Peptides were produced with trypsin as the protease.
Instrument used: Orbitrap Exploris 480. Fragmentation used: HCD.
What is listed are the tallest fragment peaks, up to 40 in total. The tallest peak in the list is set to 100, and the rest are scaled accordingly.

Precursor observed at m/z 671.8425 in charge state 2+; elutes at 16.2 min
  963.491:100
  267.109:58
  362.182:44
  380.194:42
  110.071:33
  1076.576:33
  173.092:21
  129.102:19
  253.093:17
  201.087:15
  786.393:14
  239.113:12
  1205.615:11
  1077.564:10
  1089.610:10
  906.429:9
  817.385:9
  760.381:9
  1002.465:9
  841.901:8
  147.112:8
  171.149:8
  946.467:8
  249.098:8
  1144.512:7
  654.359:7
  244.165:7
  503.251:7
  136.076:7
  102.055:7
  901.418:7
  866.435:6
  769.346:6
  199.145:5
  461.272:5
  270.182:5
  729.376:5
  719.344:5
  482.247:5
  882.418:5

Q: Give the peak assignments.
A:
y(1) +K: 147.112
y(4) +SNL: 461.272
y(8): 866.435
y(9) +P: 963.491
y(9)^2: 482.247
y(10) +I: 1076.576
y(11) +E: 1205.615
b(2) +HE: 267.109
b(3) +I: 380.194
b(7): 719.344
b(8) +Y: 882.418
y(1)-18: 129.102
y(9)-17: 946.467
b(2)-18: 249.098
b(3)-18: 362.182
a(2): 239.113
imm E: 102.055
imm H: 110.071
imm Y: 136.076

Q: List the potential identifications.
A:
1) HEIPGGQYSNLK 99%